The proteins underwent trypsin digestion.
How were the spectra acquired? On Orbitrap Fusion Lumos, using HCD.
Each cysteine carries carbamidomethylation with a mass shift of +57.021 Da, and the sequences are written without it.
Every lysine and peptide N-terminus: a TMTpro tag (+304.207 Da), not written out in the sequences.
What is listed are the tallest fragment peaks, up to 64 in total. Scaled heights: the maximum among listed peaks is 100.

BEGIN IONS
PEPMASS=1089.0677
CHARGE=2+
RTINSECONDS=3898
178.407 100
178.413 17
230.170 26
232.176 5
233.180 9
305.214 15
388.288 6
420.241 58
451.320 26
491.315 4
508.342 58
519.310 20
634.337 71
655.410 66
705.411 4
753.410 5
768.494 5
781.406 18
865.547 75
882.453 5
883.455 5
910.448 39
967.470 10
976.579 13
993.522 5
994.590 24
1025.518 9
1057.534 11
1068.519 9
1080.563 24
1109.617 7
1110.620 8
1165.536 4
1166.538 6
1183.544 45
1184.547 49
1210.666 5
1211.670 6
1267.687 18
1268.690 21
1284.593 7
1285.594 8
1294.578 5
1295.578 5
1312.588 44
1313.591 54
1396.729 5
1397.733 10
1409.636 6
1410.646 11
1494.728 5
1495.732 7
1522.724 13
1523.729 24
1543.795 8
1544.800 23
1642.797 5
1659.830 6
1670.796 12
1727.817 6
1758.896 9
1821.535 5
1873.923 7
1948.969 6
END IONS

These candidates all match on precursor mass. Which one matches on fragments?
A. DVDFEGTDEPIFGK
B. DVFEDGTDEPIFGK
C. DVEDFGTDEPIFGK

A, peptide DVDFEGTDEPIFGK.

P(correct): 99%
Assigned peaks:
305.214 cleaved tag
420.241 b_1
451.320 y_1
491.315 a_2
508.342 y_2
519.310 b_2
634.337 b_3
655.410 y_3
753.410 a_4
768.494 y_4
781.406 b_4
865.547 y_5
882.453 a_5
883.455 a_5 isotope
910.448 b_5
967.470 b_6
976.579 y_6-H2O
994.590 y_6
1068.519 b_7
1080.563 precursor-NH3²⁺
1109.617 y_7
1110.620 y_7 isotope
1165.536 b_8-H2O
1166.538 b_8-H2O isotope
1183.544 b_8
1184.547 b_8 isotope
1210.666 y_8
1211.670 y_8 isotope
1267.687 y_9
1268.690 y_9 isotope
1284.593 a_9
1285.594 a_9 isotope
1294.578 b_9-H2O
1295.578 b_9-H2O isotope
1312.588 b_9
1313.591 b_9 isotope
1396.729 y_10
1409.636 b_10
1494.728 a_11
1495.732 a_11 isotope
1522.724 b_11
1543.795 y_11